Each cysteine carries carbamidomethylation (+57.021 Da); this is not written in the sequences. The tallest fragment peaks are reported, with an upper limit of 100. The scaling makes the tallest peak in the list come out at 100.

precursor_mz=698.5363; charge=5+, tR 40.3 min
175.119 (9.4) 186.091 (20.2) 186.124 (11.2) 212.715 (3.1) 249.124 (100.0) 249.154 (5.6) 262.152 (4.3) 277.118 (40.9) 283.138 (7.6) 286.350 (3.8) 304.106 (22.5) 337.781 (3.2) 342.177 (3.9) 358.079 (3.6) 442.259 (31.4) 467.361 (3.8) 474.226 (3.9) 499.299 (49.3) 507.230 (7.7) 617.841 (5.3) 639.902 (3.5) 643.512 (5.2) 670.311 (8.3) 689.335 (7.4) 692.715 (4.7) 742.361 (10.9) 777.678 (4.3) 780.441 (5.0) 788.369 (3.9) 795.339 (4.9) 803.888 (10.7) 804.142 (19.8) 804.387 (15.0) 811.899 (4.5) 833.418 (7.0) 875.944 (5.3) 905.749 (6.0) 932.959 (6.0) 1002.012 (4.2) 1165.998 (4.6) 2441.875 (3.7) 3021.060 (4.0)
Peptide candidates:
1. FEPGQSHAGVVQYSHNQMQEHVDLRDPNIR | fairly high
Chemical formula: C149H226N48O48S; Cleavages seen: 7 of 29; Species: Bos taurus; Residues whose order the peaks leave open: F1-E2, P3-H15, Q17-E20, H21-D23, L24-D26, P27-I29
Matched peaks:
249.124  a2
499.299  y4
277.118  b2
442.259  y7²⁺
175.119  y1
507.230  int(PGQSH)
283.138  int(PGQ)
932.959  y15²⁺
875.944  y14²⁺
617.841  y10²⁺

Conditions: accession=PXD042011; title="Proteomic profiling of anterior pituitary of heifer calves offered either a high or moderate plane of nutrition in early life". Sample source (organism): Bos taurus. The protein sample was treated with trypsin for digestion. The peptide ions were fragmented by HCD; the mass spectrometer was Q Exactive HF.